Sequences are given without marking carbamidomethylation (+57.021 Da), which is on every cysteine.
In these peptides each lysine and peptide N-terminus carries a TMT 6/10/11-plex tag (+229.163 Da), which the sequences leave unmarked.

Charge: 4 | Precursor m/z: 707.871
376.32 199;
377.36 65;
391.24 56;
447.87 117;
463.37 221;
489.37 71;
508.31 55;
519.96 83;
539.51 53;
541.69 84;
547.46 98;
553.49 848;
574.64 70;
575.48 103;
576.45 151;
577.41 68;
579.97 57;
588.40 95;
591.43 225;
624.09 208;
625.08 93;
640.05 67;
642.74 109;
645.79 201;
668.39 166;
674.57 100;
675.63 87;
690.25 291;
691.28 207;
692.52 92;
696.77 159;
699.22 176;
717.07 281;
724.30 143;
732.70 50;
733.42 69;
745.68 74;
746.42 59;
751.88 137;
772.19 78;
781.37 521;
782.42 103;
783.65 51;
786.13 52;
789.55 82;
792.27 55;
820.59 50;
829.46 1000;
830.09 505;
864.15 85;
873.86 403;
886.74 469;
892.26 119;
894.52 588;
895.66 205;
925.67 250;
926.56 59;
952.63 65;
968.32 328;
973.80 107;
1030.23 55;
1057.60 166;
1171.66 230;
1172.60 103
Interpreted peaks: 829.46 [y12++], 553.49 [y12+++], 894.52 [b5], 781.37 [b4 or y11++], 886.74 [y13++], 968.32 [y14++], 717.07 [y10++], 925.67 [y6], 1171.66 [b7], 591.43 [y13+++], 463.37 [y2], 624.09 [y9++], 895.66 [b5 iso1], 645.79 [y14+++], 376.32 [y1], 699.22 [b9++], 668.39 [b3], 1057.60 [b6], 576.45 [y3], 1172.60 [b7 iso1], 588.40 [y8++], 519.96 [y7++], 577.41 [y3 iso1], 377.36 [y1 iso1], 952.63 [b13++], 926.56 [y6 iso1], 508.31 [b2], 820.59 [y12-H2O++]
Interpretation: DYCILYNPQWAHLPHDLSK, 0.99
Modified residues: only the fixed ones | Formula: C125[13C]8H196N30[15N]2O34S | Calculated mass: 2827.4522 Da | Explained intensity: 63% | Backbone bonds with an ion: 13 of 18 | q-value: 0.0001 | Protein's organism: Homo sapiens | Measured neutral mass: 2827.455 Da | Order taken from the database: D1-Y2, P8-Q9, P14-D16

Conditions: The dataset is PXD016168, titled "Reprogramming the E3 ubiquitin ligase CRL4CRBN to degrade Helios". Taxonomy: Homo sapiens. Sample details: run type: fraction series; strain: Jurkat; material: cells; health: T-cell acute lymphoblastic leukemia cell line; time: 4 hours; tmt channels: vehicle (DMSO) x3, ALV1 1 µM, ALV2 1 µM; fraction: 14. The peptides come from proteins digested with trypsin. MS2 spectra: CID, acquired on Orbitrap Fusion Lumos. Fragment m/z values are accurate only to about 0.5.